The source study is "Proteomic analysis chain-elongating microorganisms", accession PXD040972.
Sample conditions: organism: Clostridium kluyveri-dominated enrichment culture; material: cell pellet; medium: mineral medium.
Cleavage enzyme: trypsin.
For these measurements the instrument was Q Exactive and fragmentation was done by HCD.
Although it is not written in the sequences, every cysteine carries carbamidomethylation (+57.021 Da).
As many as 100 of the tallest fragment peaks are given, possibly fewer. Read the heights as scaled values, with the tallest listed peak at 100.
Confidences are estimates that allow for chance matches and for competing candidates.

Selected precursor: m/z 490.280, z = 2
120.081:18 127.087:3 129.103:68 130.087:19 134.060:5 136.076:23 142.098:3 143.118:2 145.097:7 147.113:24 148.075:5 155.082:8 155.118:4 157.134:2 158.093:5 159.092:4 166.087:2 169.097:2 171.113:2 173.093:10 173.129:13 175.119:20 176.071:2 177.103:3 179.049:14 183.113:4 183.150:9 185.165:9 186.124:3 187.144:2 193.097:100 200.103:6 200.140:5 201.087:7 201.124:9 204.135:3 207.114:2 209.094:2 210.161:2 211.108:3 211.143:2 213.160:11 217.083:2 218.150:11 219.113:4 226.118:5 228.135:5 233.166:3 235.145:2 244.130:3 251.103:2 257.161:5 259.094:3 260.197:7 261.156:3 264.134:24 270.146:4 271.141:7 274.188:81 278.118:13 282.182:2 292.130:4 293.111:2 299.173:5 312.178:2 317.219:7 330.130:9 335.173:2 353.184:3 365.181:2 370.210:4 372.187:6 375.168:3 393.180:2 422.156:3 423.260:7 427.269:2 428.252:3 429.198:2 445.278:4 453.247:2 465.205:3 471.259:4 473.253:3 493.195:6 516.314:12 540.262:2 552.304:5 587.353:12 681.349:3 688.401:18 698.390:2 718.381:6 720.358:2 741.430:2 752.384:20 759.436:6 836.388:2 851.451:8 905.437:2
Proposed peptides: {"KVAEEYLK": "90%"}
Chemical formula: C45H74N10O14 | Calculated mass: 978.5386 Da | Share of listed intensity explained: 24% | Bonds covered: 7 of 7 | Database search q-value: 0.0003 | Residues whose order the peaks leave open: none
What each peak is:
129.103  y1-18
130.087  y1-17
136.076  imm Y
147.113  y1
210.161  b2-18
211.143  b2-17
260.197  y2
270.146  b5-18^2
282.182  b3-17
423.260  y3
428.252  b4
540.262  b5-17
552.304  y4
681.349  y5
720.358  b6
752.384  y6
851.451  y7